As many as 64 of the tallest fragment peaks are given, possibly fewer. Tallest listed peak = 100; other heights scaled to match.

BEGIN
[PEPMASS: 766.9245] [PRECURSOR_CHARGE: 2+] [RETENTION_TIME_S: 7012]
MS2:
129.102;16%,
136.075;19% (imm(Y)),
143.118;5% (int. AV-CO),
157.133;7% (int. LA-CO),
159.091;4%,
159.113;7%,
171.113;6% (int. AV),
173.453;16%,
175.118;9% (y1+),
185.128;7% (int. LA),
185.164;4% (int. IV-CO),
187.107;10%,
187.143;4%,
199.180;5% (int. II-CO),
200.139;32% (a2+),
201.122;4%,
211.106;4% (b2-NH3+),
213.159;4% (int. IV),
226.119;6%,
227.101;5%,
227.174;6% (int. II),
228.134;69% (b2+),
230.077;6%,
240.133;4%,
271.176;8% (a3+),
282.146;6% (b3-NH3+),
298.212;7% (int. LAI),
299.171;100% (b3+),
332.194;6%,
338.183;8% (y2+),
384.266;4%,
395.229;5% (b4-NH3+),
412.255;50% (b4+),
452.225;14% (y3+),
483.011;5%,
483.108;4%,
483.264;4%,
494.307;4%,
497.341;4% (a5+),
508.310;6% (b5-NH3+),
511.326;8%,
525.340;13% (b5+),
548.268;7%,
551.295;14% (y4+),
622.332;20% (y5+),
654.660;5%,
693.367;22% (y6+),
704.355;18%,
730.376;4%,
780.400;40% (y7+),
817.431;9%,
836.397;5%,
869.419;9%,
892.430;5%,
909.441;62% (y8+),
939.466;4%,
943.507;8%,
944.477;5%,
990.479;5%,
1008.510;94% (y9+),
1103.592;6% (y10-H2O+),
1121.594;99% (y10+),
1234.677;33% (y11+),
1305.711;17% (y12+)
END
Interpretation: NLAIIVESAAVNYR
Match probability: 0.99
Mods: none
Chemical formula: C68H113N19O21
Share of listed intensity explained: 80%
Backbone bonds with an ion: 12 of 13
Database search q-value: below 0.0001

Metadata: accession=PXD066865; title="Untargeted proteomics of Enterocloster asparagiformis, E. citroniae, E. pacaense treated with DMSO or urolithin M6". Experimental condition: material: cell lysate; treatment: vehicle (DMSO); time: 4 h. Peptides were produced with trypsin as the protease. The spectra were recorded on Orbitrap Fusion.